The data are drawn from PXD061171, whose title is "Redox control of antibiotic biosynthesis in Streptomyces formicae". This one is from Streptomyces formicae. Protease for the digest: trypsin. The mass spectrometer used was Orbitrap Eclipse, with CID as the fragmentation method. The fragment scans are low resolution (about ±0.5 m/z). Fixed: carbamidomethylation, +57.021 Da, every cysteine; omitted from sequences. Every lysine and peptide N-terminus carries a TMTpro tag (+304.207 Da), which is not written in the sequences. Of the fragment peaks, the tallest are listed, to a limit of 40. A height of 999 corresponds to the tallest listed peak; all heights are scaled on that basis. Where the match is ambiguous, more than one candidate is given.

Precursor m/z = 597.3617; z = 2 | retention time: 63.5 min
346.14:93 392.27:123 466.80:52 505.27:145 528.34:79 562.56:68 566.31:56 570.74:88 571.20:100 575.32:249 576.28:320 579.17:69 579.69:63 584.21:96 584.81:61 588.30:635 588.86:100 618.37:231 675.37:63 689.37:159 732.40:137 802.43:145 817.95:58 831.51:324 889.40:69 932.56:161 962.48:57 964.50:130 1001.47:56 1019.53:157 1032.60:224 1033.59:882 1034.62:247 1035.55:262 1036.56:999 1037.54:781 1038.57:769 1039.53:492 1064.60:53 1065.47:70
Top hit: SLLGGVTSR (99%)
Modifications: only the fixed ones | Share of listed intensity explained: 31% | Bond coverage: 8 of 8 | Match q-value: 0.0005 | Protein match: Putative dehydrogenase (KY5_4852c, A0A291QDI8) | Location: 241-249 | Protein's organism: Streptomyces formicae
Peak labels:
parent-H2O++: 588.30
b6: 831.51
y6: 576.28
b3: 618.37
b7: 932.56
y7: 689.37
b8: 1019.53
y8: 802.43
b2: 505.27
b5: 732.40
b1: 392.27
y3-NH3: 346.14
b4: 675.37
b8-H2O: 1001.47